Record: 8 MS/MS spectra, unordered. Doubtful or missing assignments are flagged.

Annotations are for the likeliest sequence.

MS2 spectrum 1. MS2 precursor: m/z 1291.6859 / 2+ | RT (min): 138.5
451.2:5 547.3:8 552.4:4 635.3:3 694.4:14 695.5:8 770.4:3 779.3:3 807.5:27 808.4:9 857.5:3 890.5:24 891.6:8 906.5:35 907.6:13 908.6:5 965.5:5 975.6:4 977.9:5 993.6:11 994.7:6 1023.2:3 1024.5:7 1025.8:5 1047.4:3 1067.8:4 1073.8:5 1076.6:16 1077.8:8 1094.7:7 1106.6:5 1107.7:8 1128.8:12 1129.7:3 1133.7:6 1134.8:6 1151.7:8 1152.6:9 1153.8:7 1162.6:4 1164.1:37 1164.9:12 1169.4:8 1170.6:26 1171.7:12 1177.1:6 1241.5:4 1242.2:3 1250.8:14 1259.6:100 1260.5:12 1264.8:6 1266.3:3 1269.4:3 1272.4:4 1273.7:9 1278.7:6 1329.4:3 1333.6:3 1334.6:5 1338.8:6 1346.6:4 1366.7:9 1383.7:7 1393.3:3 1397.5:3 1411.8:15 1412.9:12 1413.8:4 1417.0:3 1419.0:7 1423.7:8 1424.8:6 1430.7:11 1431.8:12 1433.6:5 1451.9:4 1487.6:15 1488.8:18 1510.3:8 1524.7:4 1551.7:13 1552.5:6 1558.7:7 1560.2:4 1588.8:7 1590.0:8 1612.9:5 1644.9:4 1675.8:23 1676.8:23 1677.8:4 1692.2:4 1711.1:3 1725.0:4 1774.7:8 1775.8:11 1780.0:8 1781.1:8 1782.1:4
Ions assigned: 451.2 = y1 +K[TMTpro] | 552.4 = y2 +T | 770.4 = y4 +AM[Oxidation] | 857.5 = y5 +S | 1170.6 = y8 +PSE | 1333.6 = y9 +Y | 1430.7 = y10 +P | 1487.6 = y11 +G | 1588.8 = y12 +T | 1675.8 = y13 +S | 547.3 = b2 +[TMTpro]-LE | 694.4 = b3 +F | 807.5 = b4 +I | 906.5 = b5 +V | 993.6 = b6 +S | 1094.7 = b7 +T | 1151.7 = b8 +G | 1411.8 = b10 +PY | 1725.0 = b13 +PSE | 1152.6 = y8-H2O | 975.6 = b6-H2O | 1076.6 = b7-H2O | 1133.7 = b8-H2O | 695.5 = b3 M+1 | 808.4 = b4 M+1 | 907.6 = b5 M+1 | 994.7 = b6 M+1 | 1077.8 = b7-H2O M+1 | 1153.8 = y8-H2O M+1 | 1171.7 = y8 M+1 | 1412.9 = b10 M+1 | 1431.8 = y10 M+1 | 1590.0 = y12 M+1 | 1676.8 = y13 M+1
Putative IDs:
1. [TMTpro]-LEFIVSTGPYPSESAM[Oxidation]TK[TMTpro] isolated at M+1 99%
Neutral mass: 2581.357 Da (M+1 peak)
Order not fixed by the main ion series: L1-E2, P11-E13, A15-M16

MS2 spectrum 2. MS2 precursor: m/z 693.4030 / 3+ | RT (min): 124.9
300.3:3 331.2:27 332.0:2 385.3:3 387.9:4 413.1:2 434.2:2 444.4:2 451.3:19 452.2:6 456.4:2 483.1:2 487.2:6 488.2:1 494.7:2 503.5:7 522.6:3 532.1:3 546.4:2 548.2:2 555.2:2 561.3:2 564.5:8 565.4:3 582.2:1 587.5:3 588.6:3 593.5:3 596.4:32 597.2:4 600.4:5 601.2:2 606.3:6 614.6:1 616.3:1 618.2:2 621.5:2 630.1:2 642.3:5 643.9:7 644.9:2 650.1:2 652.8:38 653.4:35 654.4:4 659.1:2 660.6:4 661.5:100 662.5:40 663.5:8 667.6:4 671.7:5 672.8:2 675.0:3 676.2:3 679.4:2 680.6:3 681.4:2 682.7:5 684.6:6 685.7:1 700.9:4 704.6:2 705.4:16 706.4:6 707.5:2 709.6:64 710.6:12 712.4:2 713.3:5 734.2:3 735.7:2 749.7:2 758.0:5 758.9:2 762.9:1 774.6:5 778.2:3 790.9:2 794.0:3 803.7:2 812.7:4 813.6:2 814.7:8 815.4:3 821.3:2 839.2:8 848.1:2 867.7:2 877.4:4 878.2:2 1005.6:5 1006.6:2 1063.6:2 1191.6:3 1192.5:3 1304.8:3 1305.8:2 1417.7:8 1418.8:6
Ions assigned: 451.3 = y1 +K[TMTpro] | 564.5 = y2 +L | 661.5 = y3 +P | 331.2 = y3^2 | 774.6 = y4 +I | 606.3 = b3 +[TMTpro]-ETA | 705.4 = b4 +V | 1005.6 = b7 +N[Deamidated]GQ | 1191.6 = b9 +GE | 596.4 = b9^2 | 1304.8 = b10 +L | 652.8 = b10^2 | 1417.7 = b11 +I | 709.6 = b11^2 | 758.0 = b12^2 +P | 643.9 = b10-H2O^2 | 452.2 = y1 M+1 | 565.4 = y2 M+1 | 662.5 = y3 M+1 | 706.4 = b4 M+1 | 1006.6 = b7 M+1 | 1305.8 = b10 M+1 | 1418.8 = b11 M+1
Putative IDs:
1. [TMTpro]-ETAVN[Deamidated]GQGELIPLK[TMTpro] 95%
Neutral mass: 2077.187 Da
Order not fixed by the main ion series: E1-A3, N5-Q7, G8-E9

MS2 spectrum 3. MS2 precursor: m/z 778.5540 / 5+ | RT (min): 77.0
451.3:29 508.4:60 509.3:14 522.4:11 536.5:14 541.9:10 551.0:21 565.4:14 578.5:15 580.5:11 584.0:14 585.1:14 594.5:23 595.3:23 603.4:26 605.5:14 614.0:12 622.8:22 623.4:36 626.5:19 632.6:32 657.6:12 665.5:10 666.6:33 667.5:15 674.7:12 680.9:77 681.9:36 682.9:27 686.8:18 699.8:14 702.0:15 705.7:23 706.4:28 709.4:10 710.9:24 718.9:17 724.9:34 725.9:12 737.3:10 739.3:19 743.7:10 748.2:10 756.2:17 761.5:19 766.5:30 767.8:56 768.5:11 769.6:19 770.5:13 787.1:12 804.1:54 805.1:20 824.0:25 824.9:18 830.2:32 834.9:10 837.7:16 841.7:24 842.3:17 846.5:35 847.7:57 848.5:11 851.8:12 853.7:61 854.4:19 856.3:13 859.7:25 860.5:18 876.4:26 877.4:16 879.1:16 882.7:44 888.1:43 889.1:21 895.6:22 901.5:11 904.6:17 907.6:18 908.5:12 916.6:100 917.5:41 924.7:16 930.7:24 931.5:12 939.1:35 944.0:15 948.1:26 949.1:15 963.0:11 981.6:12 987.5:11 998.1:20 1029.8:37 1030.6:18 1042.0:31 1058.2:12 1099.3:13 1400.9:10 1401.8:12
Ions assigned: 451.3 = y1 +K[TMTpro] | 508.4 = y2 +G | 709.4 = y5 +GGS | 766.5 = y6 +G | 666.6 = y13^2 | 888.1 = y18^2 | 916.6 = y19^2 +G | 998.1 = y20^2 +Y | 901.5 = b7 | 580.5 = b11^2 | 710.9 = b14^2 +GFG | 804.1 = b16^2 +GE | 847.7 = b17^2 +S | 904.6 = b19^2 +GG | 948.1 = b20^2 +S | 1029.8 = b21^2 +Y | 1058.2 = b22^2 +G | 939.1 = b20-H2O^2 | 509.3 = y2 M+1
Putative IDs:
1. [TMTpro]-GGSGGSH[Carbamidomethyl]GGGSGFGGESGGSYGGGEEASGSGGGYGGGSGK[TMTpro] 60%
2. something else 40%
Neutral mass: 3887.734 Da

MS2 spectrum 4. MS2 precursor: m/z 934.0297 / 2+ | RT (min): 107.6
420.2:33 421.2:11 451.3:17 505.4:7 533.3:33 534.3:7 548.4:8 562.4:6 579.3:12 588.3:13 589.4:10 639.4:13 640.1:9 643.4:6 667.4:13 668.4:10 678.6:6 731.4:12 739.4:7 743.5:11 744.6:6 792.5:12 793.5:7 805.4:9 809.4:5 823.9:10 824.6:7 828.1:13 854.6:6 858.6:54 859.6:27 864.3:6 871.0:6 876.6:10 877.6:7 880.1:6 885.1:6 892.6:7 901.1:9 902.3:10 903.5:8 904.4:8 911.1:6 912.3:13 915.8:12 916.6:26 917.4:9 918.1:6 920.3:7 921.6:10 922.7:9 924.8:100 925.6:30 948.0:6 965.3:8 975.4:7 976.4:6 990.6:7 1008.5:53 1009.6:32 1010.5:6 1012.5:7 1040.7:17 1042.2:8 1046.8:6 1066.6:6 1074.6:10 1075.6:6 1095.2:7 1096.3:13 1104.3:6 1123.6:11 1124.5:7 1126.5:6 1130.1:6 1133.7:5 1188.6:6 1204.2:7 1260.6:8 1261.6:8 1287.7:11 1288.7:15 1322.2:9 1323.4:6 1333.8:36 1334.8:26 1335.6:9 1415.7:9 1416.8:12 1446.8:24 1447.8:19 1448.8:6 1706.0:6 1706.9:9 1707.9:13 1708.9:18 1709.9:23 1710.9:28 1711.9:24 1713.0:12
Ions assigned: 451.3 = y1 +K[TMTpro] | 579.3 = y2 +Q | 678.6 = y3 +V | 792.5 = y4 +N | 921.6 = y5 +E | 1008.5 = y6 +S | 1123.6 = y7 +D | 1333.8 = y9 +PL | 667.4 = y9^2 | 1446.8 = y10 +L | 420.2 = b1 +[TMTpro]-D | 533.3 = b2 +L | 743.5 = b4 +PL | 858.6 = b5 +D | 1074.6 = b7 +SE | 1188.6 = b8 +N | 1287.7 = b9 +V | 1415.7 = b10 +Q | 990.6 = y6-H2O | 505.4 = a2 | 924.8 = parent-H2O^2 | 421.2 = b1 M+1 | 534.3 = b2 M+1 | 744.6 = b4 M+1 | 793.5 = y4 M+1 | 859.6 = b5 M+1 | 1009.6 = y6 M+1 | 1075.6 = b7 M+1 | 1124.5 = y7 M+1 | 1334.8 = y9 M+1 | 1447.8 = y10 M+1
Putative IDs:
1. [TMTpro]-DLPLDSENVQK[TMTpro] isolated at M+1 99%
Neutral mass: 1866.045 Da (M+1 peak)
Order not fixed by the main ion series: P3-L4

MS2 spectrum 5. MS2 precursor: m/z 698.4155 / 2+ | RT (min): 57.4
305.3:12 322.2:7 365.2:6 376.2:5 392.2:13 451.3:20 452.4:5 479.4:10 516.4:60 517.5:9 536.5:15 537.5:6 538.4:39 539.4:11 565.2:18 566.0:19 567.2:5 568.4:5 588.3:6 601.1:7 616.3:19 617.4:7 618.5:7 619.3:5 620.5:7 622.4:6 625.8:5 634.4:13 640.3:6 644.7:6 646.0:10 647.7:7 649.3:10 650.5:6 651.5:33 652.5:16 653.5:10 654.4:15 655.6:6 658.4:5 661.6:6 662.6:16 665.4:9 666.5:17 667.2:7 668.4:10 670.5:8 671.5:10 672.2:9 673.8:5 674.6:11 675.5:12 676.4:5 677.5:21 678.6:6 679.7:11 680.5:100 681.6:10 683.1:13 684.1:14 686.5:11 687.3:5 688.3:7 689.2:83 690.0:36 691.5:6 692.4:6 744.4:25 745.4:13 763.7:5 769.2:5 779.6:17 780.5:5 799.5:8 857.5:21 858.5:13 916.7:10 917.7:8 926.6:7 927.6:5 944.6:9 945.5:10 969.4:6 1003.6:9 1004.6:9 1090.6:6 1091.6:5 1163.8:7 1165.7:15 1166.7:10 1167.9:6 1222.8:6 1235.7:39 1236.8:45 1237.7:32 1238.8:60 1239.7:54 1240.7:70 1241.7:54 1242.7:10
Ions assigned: 538.4 = y2 +SK[TMTpro] | 651.5 = y3 +L | 779.6 = y4 +Q | 916.7 = y5 +H | 1003.6 = y6 +S | 392.2 = b1 +[TMTpro]-S | 479.4 = b2 +S | 616.3 = b3 +H | 744.4 = b4 +Q | 857.5 = b5 +L | 944.6 = b6 +S | 588.3 = a3 | 451.3 = y1 or a2 | 689.2 = parent-H2O^2 | 539.4 = y2 M+1 | 617.4 = b3 M+1 | 652.5 = y3 M+1 | 745.4 = b4 M+1 | 780.5 = y4 M+1 | 858.5 = b5 M+1
Putative IDs:
1. [TMTpro]-SSHQLSK[TMTpro] isolated at M+1 98%
Neutral mass: 1394.816 Da (M+1 peak)
Order not fixed by the main ion series: none

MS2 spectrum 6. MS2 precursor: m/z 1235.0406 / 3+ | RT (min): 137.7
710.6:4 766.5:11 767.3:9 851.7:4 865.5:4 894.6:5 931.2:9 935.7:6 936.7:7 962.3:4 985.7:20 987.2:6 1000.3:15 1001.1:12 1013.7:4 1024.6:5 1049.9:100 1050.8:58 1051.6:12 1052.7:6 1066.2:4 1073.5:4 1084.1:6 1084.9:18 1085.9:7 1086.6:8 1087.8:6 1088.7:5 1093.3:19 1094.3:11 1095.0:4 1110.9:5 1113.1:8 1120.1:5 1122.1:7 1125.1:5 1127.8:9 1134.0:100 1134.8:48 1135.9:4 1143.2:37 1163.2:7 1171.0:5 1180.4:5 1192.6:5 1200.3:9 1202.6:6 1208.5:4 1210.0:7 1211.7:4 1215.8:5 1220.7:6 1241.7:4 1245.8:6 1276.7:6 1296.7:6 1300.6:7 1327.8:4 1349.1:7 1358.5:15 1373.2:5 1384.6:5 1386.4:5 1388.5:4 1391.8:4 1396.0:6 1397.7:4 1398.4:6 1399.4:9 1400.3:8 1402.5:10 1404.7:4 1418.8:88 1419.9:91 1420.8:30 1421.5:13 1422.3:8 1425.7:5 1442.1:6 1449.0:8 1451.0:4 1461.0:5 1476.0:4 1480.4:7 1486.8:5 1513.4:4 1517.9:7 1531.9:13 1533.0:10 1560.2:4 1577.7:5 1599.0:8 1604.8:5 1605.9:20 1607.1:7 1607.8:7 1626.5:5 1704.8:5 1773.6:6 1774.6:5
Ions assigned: 936.7 = y6 | 1419.9 = y11 | 1605.9 = y13 +SV | 1704.8 = y14 +V | 1122.1 = y19^2 | 851.7 = b3 +[TMTpro]-GGK[TMTpro] | 1461.0 = b9 | 1531.9 = b10 +A | 766.5 = b10^2 | 1000.3 = b14^2 | 1049.9 = b15^2 +V | 1093.3 = b16^2 +S | 1143.2 = b17^2 +V | 1134.0 = b17-H2O^2 | 1420.8 = y11 M+1 | 1533.0 = b10 M+1 | 1607.1 = y13 M+1
Putative IDs:
1. [TMTpro]-GGK[TMTpro]PGLTIQAPQLEVSVPSAN[Deamidated]IEGLEGK[TMTpro] 55%
2. [TMTpro]-GGK[TMTpro]PGLTIQAPQ[Deamidated]LEVSVPSANIEGLEGK[TMTpro] 5%
3. something else 40%
The site of the modification is ambiguous.
Neutral mass: 3702.100 Da

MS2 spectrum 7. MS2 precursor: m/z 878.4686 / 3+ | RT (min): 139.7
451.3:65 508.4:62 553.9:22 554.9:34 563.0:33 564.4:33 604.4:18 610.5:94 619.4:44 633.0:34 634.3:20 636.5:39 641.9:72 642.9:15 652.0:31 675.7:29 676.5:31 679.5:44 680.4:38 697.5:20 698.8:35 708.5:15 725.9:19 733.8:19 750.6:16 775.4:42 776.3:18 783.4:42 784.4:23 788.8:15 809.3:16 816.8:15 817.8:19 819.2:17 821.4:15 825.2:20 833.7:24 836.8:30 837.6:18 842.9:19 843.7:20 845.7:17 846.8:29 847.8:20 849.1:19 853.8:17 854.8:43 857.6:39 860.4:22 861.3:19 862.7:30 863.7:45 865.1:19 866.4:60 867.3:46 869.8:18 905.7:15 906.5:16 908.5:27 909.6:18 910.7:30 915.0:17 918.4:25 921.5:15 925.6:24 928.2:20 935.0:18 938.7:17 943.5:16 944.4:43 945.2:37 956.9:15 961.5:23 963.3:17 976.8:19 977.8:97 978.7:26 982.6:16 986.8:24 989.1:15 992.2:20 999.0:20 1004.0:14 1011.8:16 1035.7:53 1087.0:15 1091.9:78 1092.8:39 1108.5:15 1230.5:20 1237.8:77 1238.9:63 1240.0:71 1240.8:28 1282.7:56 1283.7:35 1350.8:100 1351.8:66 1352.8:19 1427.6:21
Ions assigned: 451.3 = y1 +K[TMTpro] | 508.4 = y2 +G | 636.5 = y3 +Q | 783.4 = y4 +F | 1282.7 = y9 | 641.9 = y9^2 | 698.8 = y10^2 +L | 908.5 = b5 | 1237.8 = b8 +DTL | 1350.8 = b9 +L | 925.6 = b14^2 | 999.0 = b15^2 +F | 1091.9 = b17^2 +QG | 784.4 = y4 M+1 | 909.6 = b5 M+1 | 1238.9 = b8 M+1 | 1283.7 = y9 M+1 | 1351.8 = b9 M+1
Putative IDs:
1. [TMTpro]-QQEFADTLLPDSEAFQGK[TMTpro] isolated at M+1 98%
Neutral mass: 2632.384 Da (M+1 peak)
Order not fixed by the main ion series: Q1-A5, D6-L8, P10-A14

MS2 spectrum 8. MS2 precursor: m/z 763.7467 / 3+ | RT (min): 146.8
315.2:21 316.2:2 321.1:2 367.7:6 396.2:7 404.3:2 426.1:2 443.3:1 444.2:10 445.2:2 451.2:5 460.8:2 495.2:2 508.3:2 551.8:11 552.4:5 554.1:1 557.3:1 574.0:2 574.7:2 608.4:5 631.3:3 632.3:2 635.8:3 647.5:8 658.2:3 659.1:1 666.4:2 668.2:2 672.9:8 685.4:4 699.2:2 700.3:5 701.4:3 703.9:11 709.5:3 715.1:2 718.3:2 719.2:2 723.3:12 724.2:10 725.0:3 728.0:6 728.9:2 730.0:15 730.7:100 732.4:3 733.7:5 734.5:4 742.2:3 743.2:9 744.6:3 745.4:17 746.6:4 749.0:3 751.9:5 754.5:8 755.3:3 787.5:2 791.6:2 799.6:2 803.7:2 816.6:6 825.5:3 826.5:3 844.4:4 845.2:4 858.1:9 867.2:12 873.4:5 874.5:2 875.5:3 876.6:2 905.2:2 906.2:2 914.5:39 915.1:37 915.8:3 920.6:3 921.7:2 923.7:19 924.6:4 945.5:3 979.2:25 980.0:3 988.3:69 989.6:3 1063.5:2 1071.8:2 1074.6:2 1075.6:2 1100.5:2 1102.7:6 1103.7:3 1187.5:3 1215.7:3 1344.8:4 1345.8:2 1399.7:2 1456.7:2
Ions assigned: 315.2 = y4 | 444.2 = y5 +E | 844.4 = y9 | 945.5 = y10 +T | 1074.6 = y11 +E | 1187.5 = y12 +L | 875.5 = b6 | 989.6 = b7 +N | 1102.7 = b8 +I | 551.8 = b8^2 | 1215.7 = b9 +L | 1344.8 = b10 +E | 672.9 = b10^2 | 723.3 = b11^2 +T | 751.9 = b12^2 +G | 816.6 = b13^2 +E | 867.2 = b14^2 +T | 923.7 = b15^2 +L | 988.3 = b16^2 +E | 685.4 = b4-H2O | 743.2 = b12-H2O^2 | 858.1 = b14-H2O^2 | 914.5 = b15-H2O^2 | 979.2 = b16-H2O^2 | 445.2 = y5 M+1 | 876.6 = b6 M+1 | 1103.7 = b8 M+1 | 1345.8 = b10 M+1
Putative IDs:
1. [TMTpro]-VLGETANILETGETLEPAGA 90%
Neutral mass: 2288.218 Da
Order not fixed by the main ion series: V1-A6, P17-A20

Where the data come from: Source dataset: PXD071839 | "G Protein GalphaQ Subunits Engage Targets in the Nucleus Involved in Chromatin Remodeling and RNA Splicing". Source organism: Homo sapiens. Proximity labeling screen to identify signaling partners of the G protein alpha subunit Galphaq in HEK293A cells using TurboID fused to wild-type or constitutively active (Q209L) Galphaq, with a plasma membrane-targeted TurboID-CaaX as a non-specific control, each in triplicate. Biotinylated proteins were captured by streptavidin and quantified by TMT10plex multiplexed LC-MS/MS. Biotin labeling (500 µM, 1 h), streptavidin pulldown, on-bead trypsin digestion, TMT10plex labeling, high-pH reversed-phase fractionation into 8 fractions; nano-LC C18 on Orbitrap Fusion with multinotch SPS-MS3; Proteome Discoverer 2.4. Enzymatic digestion was performed using trypsin. Note that the data were acquired on Orbitrap Fusion with CID fragmentation. Fragment m/z values are accurate only to about 0.5.